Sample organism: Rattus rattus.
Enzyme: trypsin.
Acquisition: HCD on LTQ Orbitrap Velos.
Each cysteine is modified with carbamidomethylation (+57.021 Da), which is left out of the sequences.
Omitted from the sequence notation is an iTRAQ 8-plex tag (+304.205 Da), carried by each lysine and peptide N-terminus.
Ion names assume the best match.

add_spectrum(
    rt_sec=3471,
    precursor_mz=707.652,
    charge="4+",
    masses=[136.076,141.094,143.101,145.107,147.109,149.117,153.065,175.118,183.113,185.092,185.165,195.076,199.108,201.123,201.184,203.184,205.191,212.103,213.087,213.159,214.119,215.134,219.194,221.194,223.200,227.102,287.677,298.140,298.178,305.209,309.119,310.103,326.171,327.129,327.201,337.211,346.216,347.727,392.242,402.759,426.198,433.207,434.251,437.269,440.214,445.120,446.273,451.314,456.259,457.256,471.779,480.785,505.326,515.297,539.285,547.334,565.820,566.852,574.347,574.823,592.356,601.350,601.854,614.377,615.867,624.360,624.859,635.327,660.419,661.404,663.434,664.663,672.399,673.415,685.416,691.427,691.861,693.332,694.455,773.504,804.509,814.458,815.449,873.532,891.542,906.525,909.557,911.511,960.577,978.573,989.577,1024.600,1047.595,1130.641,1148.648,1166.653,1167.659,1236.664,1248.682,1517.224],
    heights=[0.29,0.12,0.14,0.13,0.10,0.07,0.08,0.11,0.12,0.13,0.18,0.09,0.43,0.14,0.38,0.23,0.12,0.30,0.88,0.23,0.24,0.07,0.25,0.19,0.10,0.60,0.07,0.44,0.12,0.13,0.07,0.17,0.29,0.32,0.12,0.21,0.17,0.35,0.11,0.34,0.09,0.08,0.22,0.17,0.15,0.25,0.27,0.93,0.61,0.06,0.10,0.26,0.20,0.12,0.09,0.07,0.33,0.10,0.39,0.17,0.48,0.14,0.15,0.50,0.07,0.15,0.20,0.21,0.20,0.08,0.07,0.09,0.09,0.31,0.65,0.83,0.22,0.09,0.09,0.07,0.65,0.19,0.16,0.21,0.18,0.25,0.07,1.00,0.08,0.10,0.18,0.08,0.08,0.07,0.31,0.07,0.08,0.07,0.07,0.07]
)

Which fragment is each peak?
136.076 = imm Y; 298.140 = internal PEA; 305.209 = whole tag; 326.171 = internal PDI; 327.129 = internal NPD; 327.201 = internal LVN; 392.242 = b1; 426.198 = internal VNPD; 440.214 = internal NPDI; 451.314 = y1; 456.259 = y5²⁺; 505.326 = b2; 574.347 = b3-H2O; 592.356 = b3; 614.377 = y2; 663.434 = a4; 673.415 = b4-H2O; 685.416 = y3; 691.427 = b4; 804.509 = b5; 814.458 = y4; 815.449 = y4+i; 873.532 = b6-H2O; 891.542 = b6; 911.511 = y5; 978.573 = b7; 1024.600 = y6; 1047.595 = b8-H2O; 1148.648 = b9-H2O; 1166.653 = b9; 1167.659 = b9+i; 1236.664 = y8

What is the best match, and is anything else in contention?
1) SLSVLSSSTVLVNPDIPEAYK (prob. 99%)